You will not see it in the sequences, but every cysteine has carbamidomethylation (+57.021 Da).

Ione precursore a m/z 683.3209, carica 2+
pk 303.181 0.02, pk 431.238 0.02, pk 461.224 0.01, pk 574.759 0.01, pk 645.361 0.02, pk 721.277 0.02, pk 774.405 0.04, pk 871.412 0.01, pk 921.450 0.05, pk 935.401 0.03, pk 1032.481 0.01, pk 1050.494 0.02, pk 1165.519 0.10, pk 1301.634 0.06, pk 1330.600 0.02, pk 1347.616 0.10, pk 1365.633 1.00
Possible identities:
- SLDEM[Oxidation]EK[hydroxyisobutyryl]QQR: 90%
Modified residues: oxidation on M5 and hydroxyisobutyrylation on K7; Elemental formula: C54H92N16O23S; Calculated mass: 1364.6242 Da; Share of listed intensity explained: 89%; Source protein: Splicing factor, proline- and glutamine-rich (Sfpq, Q8VIJ6); Position in protein: 488-497; Observed mass: 1364.627 Da; Residues whose order the peaks leave open: S1-L2, Q9-R10
Peak assignments: prec = 1365.633, y8 = 1165.519, y6 = 921.450, y5 = 774.405, b7 = 935.401, y4 = 645.361, b6 = 721.277, y3 = 431.238, y2 = 303.181, y7 = 1050.494, y6 2+ = 461.224, y7-H2O = 1032.481, y8-NH3 2+ = 574.759, b7-CH4SO = 871.412

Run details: The sample was sourced from Mus musculus. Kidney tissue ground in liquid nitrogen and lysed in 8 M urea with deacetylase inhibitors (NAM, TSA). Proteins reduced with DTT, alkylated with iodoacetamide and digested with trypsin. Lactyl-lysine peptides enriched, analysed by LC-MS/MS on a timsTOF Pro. The protease here was trypsin. The experiment used timsTOF Pro as its mass spectrometer. Peaks come from MaxQuant's processed lists, in which most multiply charged fragments are given as 1+.